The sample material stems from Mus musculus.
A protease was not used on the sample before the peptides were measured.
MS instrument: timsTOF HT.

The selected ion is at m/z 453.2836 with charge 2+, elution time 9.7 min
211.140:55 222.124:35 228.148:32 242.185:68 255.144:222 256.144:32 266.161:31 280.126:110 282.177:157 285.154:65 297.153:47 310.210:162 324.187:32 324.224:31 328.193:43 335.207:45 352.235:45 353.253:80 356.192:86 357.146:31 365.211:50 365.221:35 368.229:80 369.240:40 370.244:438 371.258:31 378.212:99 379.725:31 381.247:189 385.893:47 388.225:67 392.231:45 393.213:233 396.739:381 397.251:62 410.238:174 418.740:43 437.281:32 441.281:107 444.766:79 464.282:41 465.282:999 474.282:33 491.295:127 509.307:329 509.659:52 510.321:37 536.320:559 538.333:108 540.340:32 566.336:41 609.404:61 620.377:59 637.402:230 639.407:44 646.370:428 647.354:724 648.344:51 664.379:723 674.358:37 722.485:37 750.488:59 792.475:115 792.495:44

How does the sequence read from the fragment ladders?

With a charge of 2+, the precursor at m/z 453.2836 amounts to 904.553 Da as a neutral molecule.

y ladder from the C-terminus, baseline water + proton = 19.018:
y2 255.144: +236.126 = a gap that fits H + V (order open)
y3 368.229: +113.085 = L/I
y4 465.282: +97.053 = P
y5 536.320: +71.038 = A
y6 664.379: +128.059 = Q
y7 792.475: +128.096 = K
From the end of the y ladder to the whole peptide (MH+): 113.08 = L/I

Beginning at a proton (1.007), read the b ions from the N-terminus:
b2 242.185: +241.178 = a gap that fits K + L/I (order open)
b3 370.244: +128.059 = Q
b4 441.281: +71.037 = A
b5 538.333: +97.052 = P
b7 750.488: +212.155 = a gap that fits L/I + V (order open)
What remains between the final b ion and the whole peptide (MH+, less water)? 137.06 = H

From b 750.488, y 255.144 and the neutral mass: 99.06 = V

With a calculated mass of 904.549 Da, LKQAPLVH is the matched peptide. Telling L from I takes more than these masses.

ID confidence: firm, 99%
Labelled peaks: y2 at 255.144, y3 at 368.229, y4 at 465.282, y5 at 536.320, y6 at 664.379, y7 at 792.475, y7++ at 396.739, b2 at 242.185, b3 at 370.244, b4 at 441.281, b5 at 538.333, b7 at 750.488, y6-NH3 at 647.354, y7-NH3++ at 388.225, b3-H2O at 352.235, prec-NH3++ at 444.766, int(QAP) at 297.153, int(PLV) at 310.210, int(APLV) at 381.247, int(QAPL) at 410.238